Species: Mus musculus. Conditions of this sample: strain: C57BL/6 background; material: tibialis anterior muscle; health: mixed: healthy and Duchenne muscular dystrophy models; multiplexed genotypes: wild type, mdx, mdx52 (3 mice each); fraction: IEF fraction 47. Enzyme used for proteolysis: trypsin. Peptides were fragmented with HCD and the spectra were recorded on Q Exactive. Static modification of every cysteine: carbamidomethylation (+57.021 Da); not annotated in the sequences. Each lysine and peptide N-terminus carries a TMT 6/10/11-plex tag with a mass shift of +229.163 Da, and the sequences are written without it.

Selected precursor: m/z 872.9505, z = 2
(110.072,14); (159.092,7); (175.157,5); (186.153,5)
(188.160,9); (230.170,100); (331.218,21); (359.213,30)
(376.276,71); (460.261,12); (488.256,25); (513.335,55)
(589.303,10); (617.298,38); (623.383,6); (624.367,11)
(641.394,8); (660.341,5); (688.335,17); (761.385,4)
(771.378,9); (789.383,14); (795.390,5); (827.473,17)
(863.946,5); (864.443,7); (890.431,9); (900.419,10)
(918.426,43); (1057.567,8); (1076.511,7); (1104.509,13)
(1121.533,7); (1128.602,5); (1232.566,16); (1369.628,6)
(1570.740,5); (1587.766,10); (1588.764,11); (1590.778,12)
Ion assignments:
mz,ion
376.276,y1 +K
513.335,y2 +H
641.394,y3 +Q
827.473,y4 +W
1057.567,y6 +TE
1128.602,y7 +A
359.213,b1 +E
488.256,b2 +E
617.298,b3 +E
688.335,b4 +A
789.383,b5 +T
918.426,b6 +E
1104.509,b7 +W
1232.566,b8 +Q
1369.628,b9 +H
623.383,y3-H2O
624.367,y3-NH3
771.378,b5-H2O
900.419,b6-H2O
331.218,a1
460.261,a2
589.303,a3
660.341,a4
761.385,a5
890.431,a6
1076.511,a7
863.946,parent-H2O²⁺
864.443,parent-NH3²⁺
110.072,immonium H
159.092,immonium W
230.170,intact tag
Match: EEEATEWQHK (99%)
Modifications: only the fixed ones | Error: +1.8 ppm | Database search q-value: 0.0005 | Order not fixed by the main ion series: none